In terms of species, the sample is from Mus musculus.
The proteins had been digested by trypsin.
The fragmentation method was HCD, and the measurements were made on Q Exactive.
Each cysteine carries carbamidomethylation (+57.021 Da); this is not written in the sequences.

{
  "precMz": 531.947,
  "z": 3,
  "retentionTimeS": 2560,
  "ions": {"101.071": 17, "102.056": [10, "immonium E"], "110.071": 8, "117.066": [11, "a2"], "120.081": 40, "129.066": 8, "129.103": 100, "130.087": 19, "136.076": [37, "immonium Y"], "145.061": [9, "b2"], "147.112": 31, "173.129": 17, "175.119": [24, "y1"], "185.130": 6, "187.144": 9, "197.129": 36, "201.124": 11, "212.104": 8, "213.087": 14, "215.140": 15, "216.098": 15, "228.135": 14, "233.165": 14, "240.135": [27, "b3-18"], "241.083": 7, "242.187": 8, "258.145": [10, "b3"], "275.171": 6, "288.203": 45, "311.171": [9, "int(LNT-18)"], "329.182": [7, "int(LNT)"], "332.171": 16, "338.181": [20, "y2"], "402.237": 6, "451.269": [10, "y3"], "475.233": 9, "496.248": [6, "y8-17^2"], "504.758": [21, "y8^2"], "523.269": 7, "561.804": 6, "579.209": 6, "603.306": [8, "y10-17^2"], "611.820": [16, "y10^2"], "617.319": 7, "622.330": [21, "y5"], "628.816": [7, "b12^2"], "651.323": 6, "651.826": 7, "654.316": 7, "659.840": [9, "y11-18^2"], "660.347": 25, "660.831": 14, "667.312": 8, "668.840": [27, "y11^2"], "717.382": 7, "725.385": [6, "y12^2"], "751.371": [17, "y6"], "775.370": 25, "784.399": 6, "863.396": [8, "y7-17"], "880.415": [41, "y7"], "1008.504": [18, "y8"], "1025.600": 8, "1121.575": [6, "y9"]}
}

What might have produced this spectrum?
1. GSLNTLKEEGNLYR (prob. 99%)

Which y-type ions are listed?
y1, y2, y3, y5, y6, y7, y8, y9, y10, y11 and y12.